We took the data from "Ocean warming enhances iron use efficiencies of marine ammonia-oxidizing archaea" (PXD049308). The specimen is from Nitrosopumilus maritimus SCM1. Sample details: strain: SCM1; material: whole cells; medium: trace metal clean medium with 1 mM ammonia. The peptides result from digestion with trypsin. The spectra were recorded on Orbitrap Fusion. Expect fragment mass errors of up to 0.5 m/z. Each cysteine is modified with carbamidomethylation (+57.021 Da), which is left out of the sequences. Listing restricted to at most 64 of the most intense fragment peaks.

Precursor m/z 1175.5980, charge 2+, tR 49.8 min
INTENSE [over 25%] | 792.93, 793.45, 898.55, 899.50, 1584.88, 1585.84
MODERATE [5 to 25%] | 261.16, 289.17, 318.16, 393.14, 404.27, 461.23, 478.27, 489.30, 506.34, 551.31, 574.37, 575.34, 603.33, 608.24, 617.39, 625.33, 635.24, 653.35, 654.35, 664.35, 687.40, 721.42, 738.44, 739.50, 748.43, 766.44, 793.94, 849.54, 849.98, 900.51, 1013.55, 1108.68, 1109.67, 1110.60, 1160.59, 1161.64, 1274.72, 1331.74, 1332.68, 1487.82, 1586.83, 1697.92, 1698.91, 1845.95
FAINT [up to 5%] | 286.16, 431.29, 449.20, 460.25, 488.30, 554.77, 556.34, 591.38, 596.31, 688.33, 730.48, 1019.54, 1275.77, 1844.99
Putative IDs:
1. GYDGIFLPGVGNFDPAIQSINR 99%
Elemental formula: C107H160N28O32 | Precursor mass error: +2.6 ppm | Share of listed intensity explained: 70% | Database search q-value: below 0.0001 | Protein: Imidazole glycerol phosphate synthase subunit HisH (hisH, A9A5X2) | Protein positions: 39-60
Annotation: 289.17: y2, 318.16: b3-18, 393.14: b4, 478.27: a5, 488.30: b5-18, 489.30: y4, 506.34: b5, 617.39: y5, 625.33: a6, 635.24: b6-18, 653.35: b6, 654.35: b6 13C, 730.48: y6, 738.44: a7, 748.43: b7-18, 766.44: b7, 792.93: y15(2+), 849.54: y16(2+), 898.55: y8, 899.50: y8 13C, 1013.55: y9, 1019.54: b10, 1160.59: y10, 1274.72: y11, 1275.77: y11 13C, 1331.74: y12, 1332.68: y12 13C, 1487.82: y14, 1584.88: y15, 1585.84: y15 13C, 1697.92: y16, 1698.91: y16 13C